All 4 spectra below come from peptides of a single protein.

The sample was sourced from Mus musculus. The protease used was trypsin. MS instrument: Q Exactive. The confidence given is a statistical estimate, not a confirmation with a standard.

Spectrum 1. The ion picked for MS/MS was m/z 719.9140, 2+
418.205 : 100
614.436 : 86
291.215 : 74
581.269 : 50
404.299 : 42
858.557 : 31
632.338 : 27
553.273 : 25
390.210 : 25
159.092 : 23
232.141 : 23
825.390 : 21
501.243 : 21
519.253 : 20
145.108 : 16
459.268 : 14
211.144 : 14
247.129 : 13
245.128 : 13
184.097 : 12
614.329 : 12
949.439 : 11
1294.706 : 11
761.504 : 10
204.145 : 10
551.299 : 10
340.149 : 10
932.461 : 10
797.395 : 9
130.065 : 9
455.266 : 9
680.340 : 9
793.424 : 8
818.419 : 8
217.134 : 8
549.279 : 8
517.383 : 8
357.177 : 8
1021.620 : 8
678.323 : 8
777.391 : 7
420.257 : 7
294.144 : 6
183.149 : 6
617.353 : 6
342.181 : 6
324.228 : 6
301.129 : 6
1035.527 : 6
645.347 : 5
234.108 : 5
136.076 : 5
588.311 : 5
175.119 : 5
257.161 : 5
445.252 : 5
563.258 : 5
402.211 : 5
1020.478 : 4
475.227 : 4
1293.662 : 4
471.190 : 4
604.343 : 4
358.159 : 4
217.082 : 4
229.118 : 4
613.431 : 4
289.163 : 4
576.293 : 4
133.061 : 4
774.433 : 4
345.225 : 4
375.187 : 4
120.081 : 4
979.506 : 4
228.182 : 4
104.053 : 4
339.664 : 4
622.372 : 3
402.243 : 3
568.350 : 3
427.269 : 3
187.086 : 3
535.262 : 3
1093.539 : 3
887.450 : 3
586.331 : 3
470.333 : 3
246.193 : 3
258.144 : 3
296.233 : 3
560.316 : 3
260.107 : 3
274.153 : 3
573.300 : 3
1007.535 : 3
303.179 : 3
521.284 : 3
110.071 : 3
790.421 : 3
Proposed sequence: [+144.1021]-SGEYPFPLIK[+144.1021]
Probability: 99%
Assigned peaks:
120.081: imm(F)
136.076: imm(Y)
145.108: cleaved tag
183.149: internal-PL-CO
204.145: a1
211.144: internal-PL
217.134: internal-PF-CO
232.141: b1
245.128: internal-PF
289.163: b2
291.215: y1
324.228: internal-PLI
342.181: internal-PFP
390.210: a3
404.299: y2
418.205: b3
455.266: internal-PFPL
517.383: y3
553.273: a4
563.258: b4-H2O
568.350: internal-PFPLI
581.269: b4
604.343: y9^2
614.436: y4
678.323: b5
761.504: y5
797.395: a6
825.390: b6
858.557: y6
1007.535: a8
1021.620: y7
1035.527: b8

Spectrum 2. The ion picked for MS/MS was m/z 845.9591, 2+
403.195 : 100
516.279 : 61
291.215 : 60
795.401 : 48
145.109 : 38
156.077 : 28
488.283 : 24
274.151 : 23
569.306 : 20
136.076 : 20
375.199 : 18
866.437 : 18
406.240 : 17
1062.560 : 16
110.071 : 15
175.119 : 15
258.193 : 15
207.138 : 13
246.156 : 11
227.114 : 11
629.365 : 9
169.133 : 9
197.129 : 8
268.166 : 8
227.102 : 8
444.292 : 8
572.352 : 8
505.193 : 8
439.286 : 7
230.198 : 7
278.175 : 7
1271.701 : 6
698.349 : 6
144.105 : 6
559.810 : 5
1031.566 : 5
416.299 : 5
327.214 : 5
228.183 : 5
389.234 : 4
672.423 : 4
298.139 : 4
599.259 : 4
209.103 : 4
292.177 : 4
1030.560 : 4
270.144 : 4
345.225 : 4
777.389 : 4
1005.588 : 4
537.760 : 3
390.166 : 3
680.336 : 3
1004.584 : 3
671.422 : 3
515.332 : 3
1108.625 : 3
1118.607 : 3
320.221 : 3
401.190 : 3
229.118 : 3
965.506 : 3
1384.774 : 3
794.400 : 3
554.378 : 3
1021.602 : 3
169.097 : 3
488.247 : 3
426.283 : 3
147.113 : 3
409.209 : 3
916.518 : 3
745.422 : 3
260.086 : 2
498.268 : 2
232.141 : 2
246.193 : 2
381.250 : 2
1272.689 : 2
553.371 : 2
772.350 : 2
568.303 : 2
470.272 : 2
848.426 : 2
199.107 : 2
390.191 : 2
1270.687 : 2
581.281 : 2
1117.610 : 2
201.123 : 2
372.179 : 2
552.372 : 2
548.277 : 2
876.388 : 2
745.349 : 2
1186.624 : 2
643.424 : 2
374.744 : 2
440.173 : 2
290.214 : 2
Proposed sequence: [+144.1021]-EEIIPVAPEYDK[+144.1021]
Probability: 99%
Assigned peaks:
136.076: imm(Y)
145.109: cleaved tag
169.097: internal-AP
169.133: internal-PV-CO
197.129: internal-PV
199.107: internal-PE-CO
227.102: internal-PE
246.156: a1
268.166: internal-PVA
274.151: b1
291.215: y1
298.139: internal-APE
375.199: a2
381.250: internal-IPVA
390.166: internal-PEY
403.195: b2
406.240: y2
488.283: a3
498.268: b3-H2O
505.193: internal-PEYD
516.279: b3
569.306: y3
629.365: b4
680.336: y4-H2O
698.349: y4
777.389: y5-H2O
795.401: y5
848.426: y6-H2O
866.437: y6
965.506: y7
1062.560: y8
1271.701: y10-NH3

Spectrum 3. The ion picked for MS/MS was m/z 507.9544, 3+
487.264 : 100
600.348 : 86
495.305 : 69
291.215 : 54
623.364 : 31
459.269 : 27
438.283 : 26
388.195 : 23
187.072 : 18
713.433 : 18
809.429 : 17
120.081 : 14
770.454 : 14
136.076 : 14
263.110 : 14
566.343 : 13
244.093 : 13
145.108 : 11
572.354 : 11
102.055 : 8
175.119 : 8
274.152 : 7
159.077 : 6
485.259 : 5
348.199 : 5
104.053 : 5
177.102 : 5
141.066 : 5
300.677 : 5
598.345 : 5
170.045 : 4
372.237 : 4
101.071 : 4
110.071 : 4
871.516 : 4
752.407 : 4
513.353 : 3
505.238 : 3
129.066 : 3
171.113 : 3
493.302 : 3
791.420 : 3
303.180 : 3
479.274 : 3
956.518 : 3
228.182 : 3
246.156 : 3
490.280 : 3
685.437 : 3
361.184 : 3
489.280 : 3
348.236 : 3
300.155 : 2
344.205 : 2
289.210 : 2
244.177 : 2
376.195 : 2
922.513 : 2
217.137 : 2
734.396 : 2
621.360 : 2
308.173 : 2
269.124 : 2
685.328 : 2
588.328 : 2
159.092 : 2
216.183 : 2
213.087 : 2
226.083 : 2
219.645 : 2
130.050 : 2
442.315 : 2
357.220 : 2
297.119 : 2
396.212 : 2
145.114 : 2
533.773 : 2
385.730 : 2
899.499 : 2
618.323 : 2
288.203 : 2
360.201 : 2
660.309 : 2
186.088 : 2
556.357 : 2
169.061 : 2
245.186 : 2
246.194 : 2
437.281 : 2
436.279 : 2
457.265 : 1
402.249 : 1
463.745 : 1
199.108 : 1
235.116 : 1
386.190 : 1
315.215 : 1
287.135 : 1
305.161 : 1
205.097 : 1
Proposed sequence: [+144.1021]-ENVLIGEGAGFK[+144.1021]
Probability: 99%
Assigned peaks:
101.071: internal-GA-CO
102.055: imm(E)
120.081: imm(F)
129.066: internal-GA
145.108: cleaved tag
159.077: internal-GE-CO
169.061: internal-GE-H2O
171.113: internal-IG
177.102: internal-GF-CO
186.088: internal-GAG
187.072: internal-GE
205.097: internal-GF
219.645: y2^2
226.083: internal-GEG-H2O
244.093: internal-GEG
246.156: a1
274.152: b1
291.215: y1
300.155: internal-IGE
360.201: a2
388.195: b2
396.212: y7-H2O^2
438.283: y2
459.269: a3
487.264: b3
495.305: y3
566.343: y4
572.354: a4
600.348: b4
623.364: y5
685.437: a5
713.433: b5
734.396: y6-H2O
752.407: y6
770.454: b6
791.420: y7-H2O
809.429: y7
899.499: b7
922.513: y8
956.518: b8

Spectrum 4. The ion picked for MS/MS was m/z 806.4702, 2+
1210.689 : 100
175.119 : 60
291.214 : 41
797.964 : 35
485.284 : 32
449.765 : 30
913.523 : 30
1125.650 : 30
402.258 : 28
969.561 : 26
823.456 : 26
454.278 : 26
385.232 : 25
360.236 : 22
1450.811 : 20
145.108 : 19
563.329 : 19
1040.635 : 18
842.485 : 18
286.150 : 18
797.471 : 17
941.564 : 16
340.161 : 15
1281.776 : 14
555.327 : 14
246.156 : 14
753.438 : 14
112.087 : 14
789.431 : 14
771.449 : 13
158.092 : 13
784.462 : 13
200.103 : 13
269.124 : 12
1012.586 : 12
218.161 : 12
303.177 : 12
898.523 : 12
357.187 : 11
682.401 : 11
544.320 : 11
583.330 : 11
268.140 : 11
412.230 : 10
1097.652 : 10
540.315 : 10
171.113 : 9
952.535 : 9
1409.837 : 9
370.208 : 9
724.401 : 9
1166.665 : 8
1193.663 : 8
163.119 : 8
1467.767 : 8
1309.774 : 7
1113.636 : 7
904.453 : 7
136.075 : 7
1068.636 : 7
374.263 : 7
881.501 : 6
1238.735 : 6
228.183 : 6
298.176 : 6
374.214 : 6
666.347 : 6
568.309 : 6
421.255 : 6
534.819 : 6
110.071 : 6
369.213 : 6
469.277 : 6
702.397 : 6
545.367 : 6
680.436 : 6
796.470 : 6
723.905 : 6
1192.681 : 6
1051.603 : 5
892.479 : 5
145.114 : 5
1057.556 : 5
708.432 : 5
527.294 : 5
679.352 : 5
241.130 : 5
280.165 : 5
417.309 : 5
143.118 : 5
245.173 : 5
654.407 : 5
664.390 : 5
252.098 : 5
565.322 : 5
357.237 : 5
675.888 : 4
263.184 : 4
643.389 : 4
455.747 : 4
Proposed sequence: [+144.1021]-TRPTVAAGAVGLAQR
Probability: 99%
Assigned peaks:
112.087: imm(R-NH3)
143.118: internal-VA-CO
145.108: cleaved tag
158.092: y1-NH3
171.113: internal-VA
175.119: y1
200.103: internal-AQ
218.161: a1
246.156: b1
280.165: internal-PTV-H2O
286.150: y2-NH3
298.176: internal-PTV
303.177: y2
357.187: y3-NH3
369.213: internal-PTVA
370.208: internal-GLAQ
374.214: y3
374.263: a2
385.232: b2-NH3
402.258: b2
421.255: b7^2
449.765: b8^2
454.278: internal-RPTV
485.284: b9^2
527.294: y5-NH3
534.819: b10^2
544.320: y5
563.329: b11^2
583.330: b4-NH3
643.389: y6
682.401: b5-NH3
753.438: b6-NH3
771.449: y8
797.471: prec-H2O^2
797.964: prec-NH3^2
842.485: y9
881.501: b8-NH3
898.523: b8
913.523: y10
941.564: a9
952.535: b9-NH3
969.561: b9
1012.586: y11
1040.635: a10
1051.603: b10-NH3
1068.636: b10
1097.652: a11
1113.636: y12
1125.650: b11
1192.681: y13-H2O
1193.663: y13-NH3
1210.689: y13
1238.735: b12
1281.776: a13
1309.774: b13

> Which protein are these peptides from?
Medium-chain specific acyl-CoA dehydrogenase, mitochondrial (Acadm, P45952).

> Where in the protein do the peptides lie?
EEIIPVAPEYDK (58-69), SGEYPFPLIK (70-79), ENVLIGEGAGFK (260-271), TRPTVAAGAVGLAQR (280-294).

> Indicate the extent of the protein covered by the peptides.
Residues covered: 49; residues in the protein: 421; coverage: 12%.